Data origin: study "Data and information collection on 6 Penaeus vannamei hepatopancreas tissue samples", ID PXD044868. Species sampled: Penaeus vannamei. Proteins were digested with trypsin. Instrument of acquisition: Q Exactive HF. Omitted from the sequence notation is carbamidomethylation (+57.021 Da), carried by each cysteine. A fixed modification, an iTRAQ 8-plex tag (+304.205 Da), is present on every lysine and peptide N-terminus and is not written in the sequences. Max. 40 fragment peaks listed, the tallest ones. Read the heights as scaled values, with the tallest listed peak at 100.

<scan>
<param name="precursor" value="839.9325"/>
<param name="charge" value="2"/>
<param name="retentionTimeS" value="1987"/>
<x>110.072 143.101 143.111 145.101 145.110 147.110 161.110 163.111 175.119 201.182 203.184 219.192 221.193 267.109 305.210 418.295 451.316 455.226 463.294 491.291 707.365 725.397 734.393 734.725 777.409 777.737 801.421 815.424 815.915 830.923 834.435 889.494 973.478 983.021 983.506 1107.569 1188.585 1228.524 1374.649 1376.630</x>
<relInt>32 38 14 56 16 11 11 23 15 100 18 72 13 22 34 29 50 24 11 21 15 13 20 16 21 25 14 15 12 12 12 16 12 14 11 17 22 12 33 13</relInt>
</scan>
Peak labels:
| m/z | ion |
|---|---|
| 305.21 | tag ion |
| 451.32 | y1 |
| 463.29 | a1 |
| 491.29 | b1 |
| 707.37 | b3 |
| 830.92 | precursor-H2O(2+) |
| 1188.59 | y8 |
Top hit: WSEMSTSDK
How sure: 0.90
Also possible: none close
Monoisotopic mass: 1677.8493 Da | Precursor error: +0.7 ppm | Bond coverage: 3 of 8 | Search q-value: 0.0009 | From protein: Sodium-dependent phosphate transporter (C7M84_025082, A0A423TZ68) | Residues: 64-72 | Protein's organism: Penaeus vannamei | Order taken from the database: S2-E3, M4-D8